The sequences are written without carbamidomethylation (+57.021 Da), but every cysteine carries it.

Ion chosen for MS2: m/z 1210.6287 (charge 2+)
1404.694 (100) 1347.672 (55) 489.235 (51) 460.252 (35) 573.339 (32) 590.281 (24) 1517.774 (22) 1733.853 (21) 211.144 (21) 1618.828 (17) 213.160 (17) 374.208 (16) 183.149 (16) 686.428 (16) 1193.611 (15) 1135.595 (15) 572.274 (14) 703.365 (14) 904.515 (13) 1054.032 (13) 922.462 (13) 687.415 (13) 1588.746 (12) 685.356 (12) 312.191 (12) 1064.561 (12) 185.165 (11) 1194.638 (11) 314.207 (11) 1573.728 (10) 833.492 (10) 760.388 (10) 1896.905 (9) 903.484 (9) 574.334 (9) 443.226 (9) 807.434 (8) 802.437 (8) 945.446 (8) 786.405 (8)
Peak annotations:
460.252 → y4+
573.339 → y5+
686.428 → y6+
833.492 → y7+
1064.561 → y9+
1135.595 → y10+
1347.672 → y12+
1404.694 → y13+
1517.774 → y14+
1618.828 → y15+
1733.853 → y16+
1896.905 → y17+
1054.032 → y19++
213.160 → b2+
314.207 → b3+
687.415 → b6+
802.437 → b7+
903.484 → b8+
443.226 → y4-NH3+
185.165 → a2+
183.149 → int(PL-CO)
211.144 → int(PL)
312.191 → int(ITP)
374.208 → int(PLY)
489.235 → int(PLYD)
590.281 → int(PLYDT)
703.365 → int(PLYDTL)
Sequences that fit: {"VITPLYDTLGPDACAFIINQAK": "high"}
Monoisotopic mass: 2419.2457 Da; Intensity explained: 80%; Protein's organism: Nematostella vectensis

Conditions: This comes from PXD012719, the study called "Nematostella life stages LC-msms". Origin (species): Nematostella vectensis. Enzyme used for proteolysis: trypsin. For these measurements the instrument was Q Exactive and fragmentation was done by HCD.